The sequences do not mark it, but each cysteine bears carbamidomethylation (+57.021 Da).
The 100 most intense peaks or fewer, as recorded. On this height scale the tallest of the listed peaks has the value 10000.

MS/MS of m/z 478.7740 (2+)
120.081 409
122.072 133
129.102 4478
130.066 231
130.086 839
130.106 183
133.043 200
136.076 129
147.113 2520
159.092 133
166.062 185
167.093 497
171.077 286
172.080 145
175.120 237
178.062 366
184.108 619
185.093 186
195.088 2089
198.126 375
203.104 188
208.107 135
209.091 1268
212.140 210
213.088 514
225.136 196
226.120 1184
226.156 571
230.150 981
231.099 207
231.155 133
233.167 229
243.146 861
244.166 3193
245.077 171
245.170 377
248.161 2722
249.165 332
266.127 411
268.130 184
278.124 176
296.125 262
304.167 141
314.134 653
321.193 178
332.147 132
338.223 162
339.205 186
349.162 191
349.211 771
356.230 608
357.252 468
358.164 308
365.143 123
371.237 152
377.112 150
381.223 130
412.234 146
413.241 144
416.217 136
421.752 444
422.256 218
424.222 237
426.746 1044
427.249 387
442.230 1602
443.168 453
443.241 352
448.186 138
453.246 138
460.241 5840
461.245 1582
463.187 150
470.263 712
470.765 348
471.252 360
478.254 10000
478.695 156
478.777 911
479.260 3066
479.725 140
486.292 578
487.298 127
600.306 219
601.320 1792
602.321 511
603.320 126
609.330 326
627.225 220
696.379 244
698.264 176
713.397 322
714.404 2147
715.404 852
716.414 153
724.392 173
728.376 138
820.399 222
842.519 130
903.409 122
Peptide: KVQEDIPK
Certainty: 0.75
Also possible: KVQDEIPK 0.15
Measured neutral mass: 955.533 Da
Peak labels (top candidate): 129.102 = y1-18 | 130.086 = y1-17 | 130.106 = y1-18+i | 147.113 = y1 | 226.156 = y2-18 | 244.166 = y2 | 245.170 = y2+i | 338.223 = b3-18 | 339.205 = b3-17 | 356.230 = b3 | 357.252 = y3 | 358.164 = int(EDI) | 470.263 = parent-17(2+) | 470.765 = parent-17(2+)+i | 478.777 = parent(2+) | 600.306 = b5 | 601.320 = y5 | 602.321 = y5+i | 603.320 = y5+2i

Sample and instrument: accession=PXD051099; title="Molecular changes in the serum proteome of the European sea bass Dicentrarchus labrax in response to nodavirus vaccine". The origin of the sample is Dicentrarchus labrax. Experimental condition: material: blood serum. Proteins were cut into peptides with trypsin. The peptides were measured on Orbitrap Exploris 480.